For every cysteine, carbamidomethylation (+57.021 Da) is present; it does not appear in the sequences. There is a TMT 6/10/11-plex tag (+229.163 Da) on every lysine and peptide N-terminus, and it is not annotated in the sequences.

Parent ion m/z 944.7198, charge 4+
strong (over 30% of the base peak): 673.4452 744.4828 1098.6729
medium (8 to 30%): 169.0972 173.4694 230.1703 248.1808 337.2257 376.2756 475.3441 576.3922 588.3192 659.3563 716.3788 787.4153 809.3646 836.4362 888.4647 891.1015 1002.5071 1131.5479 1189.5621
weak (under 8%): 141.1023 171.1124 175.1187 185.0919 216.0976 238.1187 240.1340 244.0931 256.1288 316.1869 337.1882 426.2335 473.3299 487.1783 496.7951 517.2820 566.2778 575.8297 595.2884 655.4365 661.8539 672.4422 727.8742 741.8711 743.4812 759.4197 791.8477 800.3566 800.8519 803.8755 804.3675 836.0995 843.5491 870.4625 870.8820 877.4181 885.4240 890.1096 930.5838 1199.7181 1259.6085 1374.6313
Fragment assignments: 376.2756 [y1], 475.3441 [y2], 576.3922 [y3], 673.4452 [y4], 337.2257 [y4^2], 744.4828 [y5], 843.5491 [y6], 930.5838 [y7], 1098.6729 [y9], 1199.7181 [y10], 517.2820 [b3], 588.3192 [b4], 659.3563 [b5], 716.3788 [b6], 787.4153 [b7], 888.4647 [b8], 1002.5071 [b9], 1131.5479 [b10], 1259.6085 [b11], 1374.6313 [b12], 655.4365 [y4-H2O], 759.4197 [a7], 141.1023 [internal PA-CO], 169.0972 [internal PA], 171.1124 [internal VA], 216.0976 [internal TN], 238.1187 [internal PAS-H2O], 244.0931 [internal NE], 256.1288 [internal PAS], 426.2335 [internal PASVA], 487.1783 [internal NEQD], 230.1703 [tag ion]
Rank 1: EGTAAGATNEQDNEASVTANNSGSATPASVAPTVK 0.99
Formula: C149[13C]8H257N43[15N]2O62
Calculated mass: 3774.8550 Da
Share of listed intensity explained: 72%
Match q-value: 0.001
Organism: Chaetomium thermophilum
Neutral mass: 3774.850 Da

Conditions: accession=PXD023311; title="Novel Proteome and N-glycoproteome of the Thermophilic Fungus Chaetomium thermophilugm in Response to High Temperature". Sample: Thermochaetoides thermophila. Experimental condition: strain: CGMCC 3.17990; material: mycelium; medium: CCM medium; time: 3 days growth; temperature: 30, 50 and 55 °C mixed in one TMT set; fraction: 2. enzyme=trypsin. These are HCD spectra acquired on Q Exactive Plus.